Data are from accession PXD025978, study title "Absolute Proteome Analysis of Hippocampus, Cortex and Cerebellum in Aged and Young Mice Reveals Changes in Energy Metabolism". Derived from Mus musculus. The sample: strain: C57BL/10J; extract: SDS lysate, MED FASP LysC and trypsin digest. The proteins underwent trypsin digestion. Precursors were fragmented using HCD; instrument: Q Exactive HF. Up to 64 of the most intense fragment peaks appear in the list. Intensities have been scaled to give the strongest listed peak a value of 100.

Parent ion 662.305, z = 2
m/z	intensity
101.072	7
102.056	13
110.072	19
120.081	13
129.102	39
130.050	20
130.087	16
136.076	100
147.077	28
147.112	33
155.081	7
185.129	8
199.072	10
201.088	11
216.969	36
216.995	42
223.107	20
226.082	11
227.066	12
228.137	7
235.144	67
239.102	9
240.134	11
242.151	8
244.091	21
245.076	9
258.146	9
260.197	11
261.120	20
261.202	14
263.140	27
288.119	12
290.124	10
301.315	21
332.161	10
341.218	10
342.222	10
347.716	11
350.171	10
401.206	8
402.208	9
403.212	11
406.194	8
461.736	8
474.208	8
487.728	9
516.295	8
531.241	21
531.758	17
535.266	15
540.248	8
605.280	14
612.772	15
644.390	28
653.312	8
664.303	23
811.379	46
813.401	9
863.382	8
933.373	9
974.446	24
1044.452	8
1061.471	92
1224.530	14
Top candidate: VYSYFECREK
Match probability: 99%
PTMs: none | Formula: C60H86N14O18S | Monoisotopic mass: 1322.5965 Da | Explained intensity: 52% | Source protein: Nicotinamide phosphoribosyltransferase (Nampt, Q99KQ4) | Location: 33-42 | Observed mass: 1322.595 Da
Explained peaks:
ion	m/z
y1	147.112
y4	535.266
y5	664.303
y6	811.379
y6 2+	406.194
y7	974.446
y7 2+	487.728
y8	1061.471
y8 2+	531.241
y9	1224.530
y9 2+	612.772
b2	263.140
b3	350.171
y1-H2O	129.102
y1-NH3	130.087
y2-H2O	258.146
y8-NH3	1044.452
b3-H2O	332.161
a2	235.144
Imm-E	102.056
Imm-F	120.081
Imm-Y	136.076